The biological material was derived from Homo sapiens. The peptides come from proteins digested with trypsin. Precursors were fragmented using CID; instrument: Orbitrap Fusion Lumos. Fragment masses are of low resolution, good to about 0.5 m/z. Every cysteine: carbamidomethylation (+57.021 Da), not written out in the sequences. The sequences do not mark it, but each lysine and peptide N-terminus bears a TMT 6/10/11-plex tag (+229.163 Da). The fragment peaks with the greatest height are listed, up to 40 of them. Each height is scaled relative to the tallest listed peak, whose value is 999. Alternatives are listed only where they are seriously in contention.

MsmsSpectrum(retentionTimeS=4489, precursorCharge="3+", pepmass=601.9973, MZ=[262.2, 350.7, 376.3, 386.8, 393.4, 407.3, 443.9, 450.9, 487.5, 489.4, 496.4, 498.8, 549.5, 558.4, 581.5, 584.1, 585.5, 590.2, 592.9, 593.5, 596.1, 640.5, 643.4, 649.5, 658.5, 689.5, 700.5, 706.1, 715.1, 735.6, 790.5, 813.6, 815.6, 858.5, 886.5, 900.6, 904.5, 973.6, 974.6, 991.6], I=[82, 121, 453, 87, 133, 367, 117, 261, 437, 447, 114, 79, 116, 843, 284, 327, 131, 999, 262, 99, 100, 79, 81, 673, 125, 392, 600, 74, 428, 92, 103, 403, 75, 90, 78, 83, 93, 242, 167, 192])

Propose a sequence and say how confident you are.
1. AVDQGISNTSLLNSR 99%

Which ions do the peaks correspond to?
262.2 y2, 350.7 b5²⁺, 376.3 y3, 386.8 y7-H2O²⁺, 407.3 b6²⁺, 443.9 y8-H2O²⁺, 450.9 b7²⁺, 487.5 a3 or y9-H2O²⁺, 489.4 y4, 496.4 y9²⁺, 498.8 b8-H2O²⁺, 549.5 b9-H2O²⁺, 558.4 b9²⁺, 581.5 y11²⁺, 585.5 y5-NH3, 592.9 b10-H2O²⁺, 596.1 precursor-H2O³⁺, 643.4 b4, 649.5 b11-H2O²⁺, 658.5 b11²⁺, 689.5 y6, 700.5 b5, 706.1 b12-H2O²⁺, 715.1 b12²⁺, 790.5 y7, 813.6 b6, 815.6 b14²⁺, 886.5 y8-H2O, 900.6 b7, 904.5 y8, 973.6 y9-H2O, 974.6 y9-H2O+i, 991.6 y9

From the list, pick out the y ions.
y2, y3, y4, y6, y7, y8, y9 and y11.